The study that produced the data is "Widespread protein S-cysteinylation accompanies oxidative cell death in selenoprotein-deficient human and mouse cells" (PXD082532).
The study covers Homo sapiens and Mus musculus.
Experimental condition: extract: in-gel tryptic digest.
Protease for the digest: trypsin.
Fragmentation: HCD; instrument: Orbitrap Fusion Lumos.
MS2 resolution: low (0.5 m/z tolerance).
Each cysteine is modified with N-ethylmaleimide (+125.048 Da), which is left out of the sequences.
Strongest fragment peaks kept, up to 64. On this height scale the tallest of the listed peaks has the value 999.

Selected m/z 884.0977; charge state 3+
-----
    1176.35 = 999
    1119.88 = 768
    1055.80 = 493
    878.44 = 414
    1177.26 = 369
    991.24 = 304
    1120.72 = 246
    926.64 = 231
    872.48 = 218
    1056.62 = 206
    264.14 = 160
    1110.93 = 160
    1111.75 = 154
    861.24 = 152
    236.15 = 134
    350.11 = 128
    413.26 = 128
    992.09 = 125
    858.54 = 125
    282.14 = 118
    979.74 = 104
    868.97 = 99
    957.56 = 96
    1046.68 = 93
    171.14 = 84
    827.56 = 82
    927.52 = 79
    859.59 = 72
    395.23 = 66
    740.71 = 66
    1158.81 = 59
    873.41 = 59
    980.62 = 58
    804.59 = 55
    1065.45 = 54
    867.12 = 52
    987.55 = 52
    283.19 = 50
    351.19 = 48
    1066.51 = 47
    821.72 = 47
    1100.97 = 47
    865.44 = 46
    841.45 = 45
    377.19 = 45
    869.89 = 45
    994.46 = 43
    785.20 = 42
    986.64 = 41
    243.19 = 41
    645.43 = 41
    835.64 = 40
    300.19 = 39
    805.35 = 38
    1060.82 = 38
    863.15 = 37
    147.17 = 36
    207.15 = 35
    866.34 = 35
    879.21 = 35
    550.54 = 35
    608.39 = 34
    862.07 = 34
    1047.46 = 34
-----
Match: EK[+42.0106]LQEEMLQREEAENTLQSFR
Certainty: 65%
Other possibilities: [+42.0106]-EKLQEEMLQREEAENTLQSFR [15%]; none of these [20%]
Same sequence; the site is what is uncertain.
Neutral mass: 2649.271 Da
Interpreted peaks for the first candidate:
mz,ion
865.44,y7
994.46,y8
1065.45,y9
804.59,y13++
861.24,y14++
926.64,y15++
991.24,y16++
1055.80,y17++
1119.88,y18++
1176.35,y19++
300.19,b2
413.26,b3
207.15,b3++
1046.68,y17-H2O++
282.14,b2-H2O
395.23,b3-H2O
1110.93,y18-H2O++ or y18-NH3++
878.44,prec-H2O+++